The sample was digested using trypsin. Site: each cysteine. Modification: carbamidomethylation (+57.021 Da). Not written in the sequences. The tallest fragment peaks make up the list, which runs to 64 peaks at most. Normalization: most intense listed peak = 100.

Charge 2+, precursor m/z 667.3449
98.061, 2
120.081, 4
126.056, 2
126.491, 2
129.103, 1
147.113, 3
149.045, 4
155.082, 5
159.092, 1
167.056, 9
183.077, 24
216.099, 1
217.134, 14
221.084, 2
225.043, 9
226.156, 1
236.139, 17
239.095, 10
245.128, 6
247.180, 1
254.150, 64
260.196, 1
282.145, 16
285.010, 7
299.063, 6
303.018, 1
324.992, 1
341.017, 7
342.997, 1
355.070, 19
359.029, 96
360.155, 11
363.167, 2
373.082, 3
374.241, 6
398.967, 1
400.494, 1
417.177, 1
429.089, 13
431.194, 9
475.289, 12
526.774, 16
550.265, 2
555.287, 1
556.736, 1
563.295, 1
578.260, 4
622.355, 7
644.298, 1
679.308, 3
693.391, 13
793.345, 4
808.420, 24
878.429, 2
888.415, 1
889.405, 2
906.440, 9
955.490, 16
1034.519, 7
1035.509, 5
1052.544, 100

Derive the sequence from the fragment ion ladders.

Precursor m/z = 667.3449, charge = 2+, neutral mass = 1332.675 Da.

The y ions, taken from the C-terminus, build up from water plus a proton (19.018):
y1 147.113: +128.095 = K
y2 260.196: +113.083 = L/I
y3 374.241: +114.045 = N
y4 475.289: +101.048 = T
y5 622.355: +147.066 = F
y6 693.391: +71.036 = A
y7 808.420: +115.029 = D
y8 955.490: +147.070 = F
y9 1052.544: +97.054 = P
From the last y ion up to MH+: 281.14 = an unread stretch

From a start of one proton (1.007), the b ions read from the N-terminal end:
b1 126.056: +125.049 = P with the terminal +27.99
b2 183.077: +57.021 = G
b3 282.145: +99.068 = V

We match the spectrum to (+27.99)-PGVPFDAFTNLK, calculated mass 1332.671 Da. The masses do not tell L from I, so that choice is not read from the ladders.

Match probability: 0.85
Peak labels:
- 98.06: a1+
- 120.08: Imm-F
- 126.06: b1+
- 129.10: y1-H2O+
- 147.11: y1+
- 155.08: a2+
- 183.08: b2+
- 216.10: int. TN
- 217.13: int. PF-CO
- 245.13: int. PF
- 254.15: a3+
- 260.20: y2+
- 282.15: b3+
- 360.16: int. PFD
- 363.17: int. FTN
- 374.24: y3+
- 431.19: int. PFDA
- 475.29: y4+
- 526.77: y9++
- 578.26: int. PFDAF
- 622.36: y5+
- 679.31: int. PFDAFT
- 693.39: y6+
- 808.42: y7+
- 955.49: y8+
- 1034.52: y9-H2O+
- 1035.51: y9-NH3+
- 1052.54: y9+